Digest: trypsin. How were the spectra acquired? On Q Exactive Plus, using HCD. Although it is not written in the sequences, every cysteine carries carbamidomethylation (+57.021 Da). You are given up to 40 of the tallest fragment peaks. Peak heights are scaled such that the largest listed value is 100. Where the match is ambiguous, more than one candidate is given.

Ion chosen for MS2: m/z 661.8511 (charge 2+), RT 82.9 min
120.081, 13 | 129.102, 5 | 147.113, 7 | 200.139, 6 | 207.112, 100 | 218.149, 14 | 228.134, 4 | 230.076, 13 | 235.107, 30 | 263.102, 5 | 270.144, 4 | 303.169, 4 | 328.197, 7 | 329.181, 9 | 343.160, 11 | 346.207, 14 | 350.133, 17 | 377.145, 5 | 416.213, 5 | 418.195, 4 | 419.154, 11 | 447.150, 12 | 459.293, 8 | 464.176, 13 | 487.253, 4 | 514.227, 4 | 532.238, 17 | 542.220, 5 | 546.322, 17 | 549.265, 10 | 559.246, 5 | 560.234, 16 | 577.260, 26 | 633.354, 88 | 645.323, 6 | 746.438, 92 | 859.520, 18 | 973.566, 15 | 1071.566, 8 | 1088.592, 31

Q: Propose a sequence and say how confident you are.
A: SFDNLISSLQAK
Conf.: confident, 99%

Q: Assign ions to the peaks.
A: Imm-F (120.081) | y1-H2O (129.102) | y1 (147.113) | y2-H2O (200.139) | a2 (207.112) | y2 (218.149) | internal-NL (228.134) | internal-DN (230.076) | b2 (235.107) | internal-FD (263.102) | y3-H2O (328.197) | y3-NH3 (329.181) | internal-DNL (343.160) | y3 (346.207) | b3 (350.133) | internal-FDN (377.145) | internal-SSLQ (416.213) | b4-NH3 (447.150) | y4 (459.293) | b4 (464.176) | y5 (546.322) | a5 (549.265) | b5-H2O (559.246) | b5-NH3 (560.234) | b5 (577.260) | y6 (633.354) | y7 (746.438) | y8 (859.520) | y9 (973.566) | y10-NH3 (1071.566) | y10 (1088.592)